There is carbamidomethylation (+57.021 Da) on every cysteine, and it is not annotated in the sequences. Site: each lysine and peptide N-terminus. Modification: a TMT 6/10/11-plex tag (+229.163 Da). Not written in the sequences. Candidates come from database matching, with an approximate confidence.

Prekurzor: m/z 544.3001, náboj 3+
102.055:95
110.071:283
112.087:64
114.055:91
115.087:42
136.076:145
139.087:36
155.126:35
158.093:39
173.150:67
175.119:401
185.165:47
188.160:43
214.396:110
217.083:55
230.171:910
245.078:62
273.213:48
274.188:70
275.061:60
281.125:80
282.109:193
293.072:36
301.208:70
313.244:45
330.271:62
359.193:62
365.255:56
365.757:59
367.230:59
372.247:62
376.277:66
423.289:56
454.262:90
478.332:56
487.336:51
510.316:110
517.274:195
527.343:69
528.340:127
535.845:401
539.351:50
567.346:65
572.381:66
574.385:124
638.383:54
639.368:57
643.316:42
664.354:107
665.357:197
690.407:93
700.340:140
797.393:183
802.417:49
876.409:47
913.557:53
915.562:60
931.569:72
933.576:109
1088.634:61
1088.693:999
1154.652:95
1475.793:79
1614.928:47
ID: HSLASSEYPVRR, confident
Chemical formula: C68[13C]4H116N21[15N]O21
Mass error: -0.3 ppm
Intensity explained: 34%
Bonds covered: 7 of 11
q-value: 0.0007
Species: Homo sapiens
Neutral mass: 1629.878 Da
Residues the ladder does not order: S5-E7, P9-R11
Peak assignments: whole tag at 230.171, y1 at 175.119, imm. H at 110.071, imm. Y at 136.076, y4-NH3 at 510.316, imm. E at 102.055, y5 at 690.407, b2 at 454.262, y4 at 527.343, b3 at 567.346, imm. R-NH3 at 112.087, b1 at 367.230, b4 at 638.383, a3 at 539.351, y6-NH3 at 802.417, y1-NH3 at 158.093

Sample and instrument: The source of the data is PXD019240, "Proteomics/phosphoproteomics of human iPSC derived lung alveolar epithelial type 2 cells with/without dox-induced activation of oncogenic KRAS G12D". The sample is from Homo sapiens. Experimental condition: strain: iPSC line with NKX2-1 GFP and SFTPC tdTomato reporters; material: iPSC-derived alveolar epithelial type 2 cells; genotype: doxycycline-inducible KRAS G12D in AAVS1; extract: whole proteome; tmt mix: doxycycline vs vehicle. Proteolysis: trypsin. Instrument: Q Exactive HF-X. These are deconvoluted peaks, so an ion of higher charge, the precursor included, can appear at its 1+ m/z.